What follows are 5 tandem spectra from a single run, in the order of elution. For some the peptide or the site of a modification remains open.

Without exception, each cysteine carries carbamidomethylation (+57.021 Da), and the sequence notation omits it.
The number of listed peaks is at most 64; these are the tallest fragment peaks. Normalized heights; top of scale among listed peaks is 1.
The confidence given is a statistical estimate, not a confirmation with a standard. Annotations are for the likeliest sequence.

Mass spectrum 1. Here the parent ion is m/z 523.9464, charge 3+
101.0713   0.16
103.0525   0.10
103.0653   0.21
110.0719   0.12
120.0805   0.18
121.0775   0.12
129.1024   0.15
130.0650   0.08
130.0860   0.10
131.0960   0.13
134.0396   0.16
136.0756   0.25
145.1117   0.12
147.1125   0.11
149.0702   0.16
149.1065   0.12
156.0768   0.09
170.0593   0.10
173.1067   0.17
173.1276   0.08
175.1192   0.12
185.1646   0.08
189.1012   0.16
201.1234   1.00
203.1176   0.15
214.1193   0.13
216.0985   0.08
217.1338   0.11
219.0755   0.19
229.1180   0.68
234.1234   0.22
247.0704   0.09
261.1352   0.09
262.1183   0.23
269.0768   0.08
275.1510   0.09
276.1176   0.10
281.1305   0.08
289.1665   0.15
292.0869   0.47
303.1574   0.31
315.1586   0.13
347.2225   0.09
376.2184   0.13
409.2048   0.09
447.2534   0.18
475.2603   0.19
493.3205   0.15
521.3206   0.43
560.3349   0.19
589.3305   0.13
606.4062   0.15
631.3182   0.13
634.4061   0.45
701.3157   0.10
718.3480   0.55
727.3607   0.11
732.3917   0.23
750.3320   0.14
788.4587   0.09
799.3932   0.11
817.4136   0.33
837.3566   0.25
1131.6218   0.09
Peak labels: y1-H2O at 129.1024; y1-NH3 at 130.0860; y1 at 147.1125; y2-NH3 at 201.1234; y4 at 376.2184; b5 at 521.3206; a6 at 606.4062; b6 at 634.4061; y8 at 750.3320; y9 at 837.3566
Rank 1: RGPPLIVSGSDDGTAK - probable, 90%
Calculated monoisotopic mass: 1568.8158 Da | Precursor mass error: +1.0 ppm | Bond coverage: 6 of 15 | Order not fixed by the main ion series: R1-L5, G9-D12, G13-A15

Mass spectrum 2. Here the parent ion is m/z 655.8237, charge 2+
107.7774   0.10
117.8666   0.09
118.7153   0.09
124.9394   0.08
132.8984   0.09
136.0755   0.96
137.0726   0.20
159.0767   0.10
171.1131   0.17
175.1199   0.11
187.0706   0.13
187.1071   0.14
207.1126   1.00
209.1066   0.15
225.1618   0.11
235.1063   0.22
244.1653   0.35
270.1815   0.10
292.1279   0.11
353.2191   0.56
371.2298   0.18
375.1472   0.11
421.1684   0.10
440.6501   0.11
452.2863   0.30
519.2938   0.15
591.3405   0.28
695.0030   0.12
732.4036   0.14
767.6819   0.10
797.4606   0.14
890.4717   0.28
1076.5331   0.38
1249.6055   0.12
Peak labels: y1 at 175.1199; a2 at 207.1126; b2 at 235.1063; b3 at 292.1279; b4 at 421.1684; y8 at 890.4717; y10 at 1076.5331
Rank 1: FSGESVSSLQNR - uncertain, 50% or anything else - uncertain, 50%

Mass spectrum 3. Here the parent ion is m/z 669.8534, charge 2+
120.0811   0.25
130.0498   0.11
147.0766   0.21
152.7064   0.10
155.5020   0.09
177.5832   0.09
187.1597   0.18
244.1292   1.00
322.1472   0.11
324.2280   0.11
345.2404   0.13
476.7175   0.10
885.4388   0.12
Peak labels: y1-NH3 at 130.0498; y1 at 147.0766; y2 at 244.1292; b9 at 885.4388
Rank 1: TPNSPPPPPPLPQ - favoured, 70% or anything else - outside chance, 30%

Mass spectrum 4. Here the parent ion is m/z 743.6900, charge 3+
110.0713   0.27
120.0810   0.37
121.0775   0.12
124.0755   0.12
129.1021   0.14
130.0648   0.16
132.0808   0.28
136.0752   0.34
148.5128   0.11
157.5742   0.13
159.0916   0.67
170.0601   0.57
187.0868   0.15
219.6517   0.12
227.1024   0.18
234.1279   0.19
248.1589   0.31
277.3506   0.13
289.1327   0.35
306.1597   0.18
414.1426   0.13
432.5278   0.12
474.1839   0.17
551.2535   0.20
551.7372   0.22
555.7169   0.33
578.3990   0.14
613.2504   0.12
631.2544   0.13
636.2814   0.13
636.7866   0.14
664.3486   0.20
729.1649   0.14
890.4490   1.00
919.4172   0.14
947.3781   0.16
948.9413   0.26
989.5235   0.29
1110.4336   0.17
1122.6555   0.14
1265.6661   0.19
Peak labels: imm H at 110.0713; imm F at 120.0810; y1-H2O at 129.1021; imm Y at 136.0752; imm W at 159.0916; internal-PE at 227.1024; y2 at 248.1589; a2 at 306.1597; b7-NH3 2+ at 474.1839; b8-NH3 2+ at 555.7169; y6 at 664.3486; y8 at 890.4490; b7-NH3 at 947.3781; y9 at 989.5235; b8-NH3 at 1110.4336; y11 at 1265.6661
Rank 1: WFDTNYHYIVPELSSETK - probable, 90%
Calculated monoisotopic mass: 2228.0426 Da | Precursor mass error: +2.5 ppm | Bond coverage: 5 of 17 | Order not fixed by the main ion series: W1-H7, Y8-I9, P11-E12, L13-E16, T17-K18

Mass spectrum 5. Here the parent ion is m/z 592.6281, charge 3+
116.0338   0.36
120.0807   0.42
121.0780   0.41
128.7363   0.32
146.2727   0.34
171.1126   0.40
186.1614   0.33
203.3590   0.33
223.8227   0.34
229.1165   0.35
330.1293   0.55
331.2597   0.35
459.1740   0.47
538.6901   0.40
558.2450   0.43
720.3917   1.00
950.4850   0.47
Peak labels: imm F at 120.0807; b3 at 330.1293; b4 at 459.1740; b5 at 558.2450; y6 at 720.3917
Rank 1: DDVEVVAVNDPFIDTK - probable, 90%
Calculated monoisotopic mass: 1774.8625 Da | Precursor mass error: -0.0 ppm | Bond coverage: 4 of 15 | Order not fixed by the main ion series: D1-V3, V6-D10, P11-K16

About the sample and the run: The origin of the sample is Physcomitrium patens. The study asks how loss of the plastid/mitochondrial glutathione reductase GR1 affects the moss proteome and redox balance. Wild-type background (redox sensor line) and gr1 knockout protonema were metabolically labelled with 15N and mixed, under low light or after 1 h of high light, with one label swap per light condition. Sample details: material: protonema; treatment: high light; time: 1 h; mixed genotypes: wild type background (plastid roGFP2 sensor line) and gr1 knockout. Proteolytic enzyme: trypsin. For these measurements the instrument was Q Exactive and fragmentation was done by HCD.